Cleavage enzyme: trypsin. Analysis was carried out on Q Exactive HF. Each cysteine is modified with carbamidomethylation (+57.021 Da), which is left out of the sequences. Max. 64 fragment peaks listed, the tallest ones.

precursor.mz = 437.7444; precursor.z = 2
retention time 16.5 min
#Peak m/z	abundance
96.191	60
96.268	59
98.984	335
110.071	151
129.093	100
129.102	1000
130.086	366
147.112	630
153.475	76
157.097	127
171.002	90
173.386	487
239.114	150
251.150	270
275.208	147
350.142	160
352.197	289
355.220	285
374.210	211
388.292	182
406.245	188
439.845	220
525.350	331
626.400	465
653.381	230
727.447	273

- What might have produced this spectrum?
  M(ox)TTHLKK
Certainty: secure, 99%
Alternative assignments: none

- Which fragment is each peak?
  {"imm(H)": 110.071, "y1-H2O": 129.102, "y1-NH3": 130.086, "y1": 147.112, "int TH": 239.114, "int HL": 251.150, "y2": 275.208, "b3": 350.142, "int THL": 352.197, "y6-H2O++": 355.220, "y3": 388.292, "y4": 525.350, "y5": 626.400, "y6": 727.447}

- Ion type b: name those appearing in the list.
  b3.

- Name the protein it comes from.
  Small ubiquitin-related modifier 1 (Sumo1, P63166), residues 40 to 46.

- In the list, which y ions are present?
  y1, y2, y3, y4, y5 and y6.

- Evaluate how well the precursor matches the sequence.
  From the calculated m/z, 437.7444, an error of 0.0 ppm follows.